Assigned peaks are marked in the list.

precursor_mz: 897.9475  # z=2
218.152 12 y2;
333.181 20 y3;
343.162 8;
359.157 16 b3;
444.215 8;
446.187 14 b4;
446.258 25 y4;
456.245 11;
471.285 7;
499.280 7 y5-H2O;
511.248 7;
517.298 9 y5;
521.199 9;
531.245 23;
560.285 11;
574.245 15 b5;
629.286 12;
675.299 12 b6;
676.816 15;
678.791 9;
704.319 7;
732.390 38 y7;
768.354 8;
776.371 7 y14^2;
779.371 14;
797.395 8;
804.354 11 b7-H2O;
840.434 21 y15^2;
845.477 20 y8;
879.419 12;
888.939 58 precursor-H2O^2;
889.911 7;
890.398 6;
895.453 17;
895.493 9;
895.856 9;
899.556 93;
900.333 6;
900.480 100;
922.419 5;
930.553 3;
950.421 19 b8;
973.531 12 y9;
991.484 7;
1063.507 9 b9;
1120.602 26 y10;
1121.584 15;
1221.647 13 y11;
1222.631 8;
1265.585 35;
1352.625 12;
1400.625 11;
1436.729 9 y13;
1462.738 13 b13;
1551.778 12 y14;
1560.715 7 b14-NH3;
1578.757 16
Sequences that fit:
1. DKDSQTFQLSQALDAK (firm)
Chemical formula: C76H123N21O29
Monoisotopic mass: 1793.8796 Da
Error: +0.5 ppm
Order taken from the database: S10-Q11, A15-K16

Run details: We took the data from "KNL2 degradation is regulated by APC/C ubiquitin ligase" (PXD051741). This one is from Arabidopsis thaliana. Recorded for this sample: extract: IgG bead affinity purification, in-gel tryptic digest. Digestion was done with trypsin. Instrument: maXis.